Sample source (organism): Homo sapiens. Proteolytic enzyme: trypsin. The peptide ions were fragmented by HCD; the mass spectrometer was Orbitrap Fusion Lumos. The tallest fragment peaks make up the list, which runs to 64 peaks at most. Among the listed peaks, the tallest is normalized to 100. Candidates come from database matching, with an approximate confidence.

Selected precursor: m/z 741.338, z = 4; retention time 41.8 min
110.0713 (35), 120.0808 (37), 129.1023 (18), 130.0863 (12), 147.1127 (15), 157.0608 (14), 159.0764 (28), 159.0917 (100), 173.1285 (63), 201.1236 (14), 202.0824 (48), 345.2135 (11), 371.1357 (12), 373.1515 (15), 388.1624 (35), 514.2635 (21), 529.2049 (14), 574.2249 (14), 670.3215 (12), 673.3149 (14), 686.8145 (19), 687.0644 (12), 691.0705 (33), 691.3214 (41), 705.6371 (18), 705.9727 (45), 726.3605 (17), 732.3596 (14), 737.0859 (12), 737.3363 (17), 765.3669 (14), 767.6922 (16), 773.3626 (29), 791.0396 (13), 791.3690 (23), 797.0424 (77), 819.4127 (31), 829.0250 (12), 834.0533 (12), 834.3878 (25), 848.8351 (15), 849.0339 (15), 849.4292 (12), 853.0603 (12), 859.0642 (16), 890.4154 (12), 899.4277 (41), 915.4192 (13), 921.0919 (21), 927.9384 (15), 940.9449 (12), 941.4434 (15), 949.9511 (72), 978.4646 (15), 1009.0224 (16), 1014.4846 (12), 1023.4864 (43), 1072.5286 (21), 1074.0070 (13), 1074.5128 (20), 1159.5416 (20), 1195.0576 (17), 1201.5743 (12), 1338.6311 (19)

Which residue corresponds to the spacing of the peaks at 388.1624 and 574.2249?
Gap: 186.0625 | Match: glutamate (E) with carbamidomethylation | Residue mass: 186.0641

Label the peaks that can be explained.
147.1127 [y1+ +K] | 514.2635 [y4+ +HTE] | 765.3669 [y6+ +NH] | 1072.5286 [y9+ +GLH] | 1201.5743 [y10+ +E] | 1338.6311 [y11+ +H] | 726.3605 [y12++ +L] | 819.4127 [y14++ +SV] | 899.4277 [y15++ +C[+57.0215]] | 949.9511 [y16++ +T] | 1023.4864 [y17++ +F] | 1074.0070 [y18++ +T] | 1159.5416 [y20++ +GN] | 773.3626 [y20+++] | 1195.0576 [y21++ +A] | 797.0424 [y21+++] | 859.0642 [y22+++ +E[+57.0215]] | 921.0919 [y23+++ +W] | 691.0705 [y23++++] | 202.0824 [b2+ +SN] | 388.1624 [b3+ +W] | 574.2249 [b4+ +E[+57.0215]] | 129.1023 [y1-H2O+] | 130.0863 [y1-NH3+] | 890.4154 [y15-H2O++] | 940.9449 [y16-H2O++] | 941.4434 [y16-NH3++] | 1014.4846 [y17-H2O++] | 371.1357 [b3-NH3+] | 737.0859 [parent-NH3++++] | 373.1515 [int WE[+57.0215]] | 110.0713 [imm(H)] | 120.0808 [imm(F)] | 159.0917 [imm(W)] | 691.3214 [y23++++ isotope] | 737.3363 [parent-NH3++++ isotope] | 1074.5128 [y18++ isotope]

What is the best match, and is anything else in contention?
SNWE[+57.0215]AGNTFTC[+57.0215]SVLHEGLHNHHTEK (90%)